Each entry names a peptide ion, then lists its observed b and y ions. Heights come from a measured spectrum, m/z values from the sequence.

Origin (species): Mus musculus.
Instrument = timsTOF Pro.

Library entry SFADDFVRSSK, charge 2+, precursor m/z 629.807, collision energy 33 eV
306.145; 310 b3
321.177; 411 y3
421.172; 396 b4
477.278; 416 y4
536.199; 56 b5
576.346; 1000 y5
683.267; 305 b6
723.415; 914 y6
782.336; 213 b7
838.442; 274 y7
938.437; 117 b8
953.469; 701 y8
1024.506; 685 y9
1025.469; 269 b9

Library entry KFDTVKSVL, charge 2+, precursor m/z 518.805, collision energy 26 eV
391.198; 446 b3
545.366; 543 y5
591.314; 1000 b5
646.413; 750 y6
719.409; 641 b6
761.440; 98 y7
806.441; 522 b7
908.509; 696 y8

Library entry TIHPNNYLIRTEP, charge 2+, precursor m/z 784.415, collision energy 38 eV
352.198; 598 b3
502.262; 1000 y4
615.346; 413 y5
677.337; 826 b6
728.430; 207 y6
840.400; 641 b7
891.493; 533 y7
953.484; 696 b8
1005.536; 565 y8

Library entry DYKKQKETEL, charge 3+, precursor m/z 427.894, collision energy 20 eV
362.192; 128 y3
396.224; 159 b6++
407.193; 138 b3
438.245; 34 y7++
460.745; 149 b7++
502.293; 310 y8++
511.269; 155 b8++
535.287; 96 b4
575.791; 1000 b9++
583.824; 178 y9++
619.330; 50 y5
663.346; 69 b5
747.388; 128 y6
791.441; 73 b6

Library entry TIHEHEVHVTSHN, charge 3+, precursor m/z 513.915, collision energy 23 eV
352.198; 41 b3
397.201; 309 y7++
458.199; 314 y4
461.723; 277 y8++
481.241; 314 b4
492.238; 427 b8++
530.252; 509 y9++
541.773; 236 b9++
557.268; 423 y5
594.773; 450 y10++
618.299; 214 b5
635.812; 477 b11++
663.303; 1000 y11++
694.327; 191 y6
704.342; 232 b12++
719.845; 409 y12++
747.342; 214 b6
793.395; 200 y7
846.410; 186 b7
922.438; 232 y8
1059.497; 177 y9

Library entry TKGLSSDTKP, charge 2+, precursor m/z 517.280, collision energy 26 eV
345.213; 623 y3
400.255; 324 b4
487.287; 1000 b5
634.304; 623 y6
689.346; 579 b7
747.388; 667 y7
790.394; 456 b8
804.410; 438 y8
918.489; 562 b9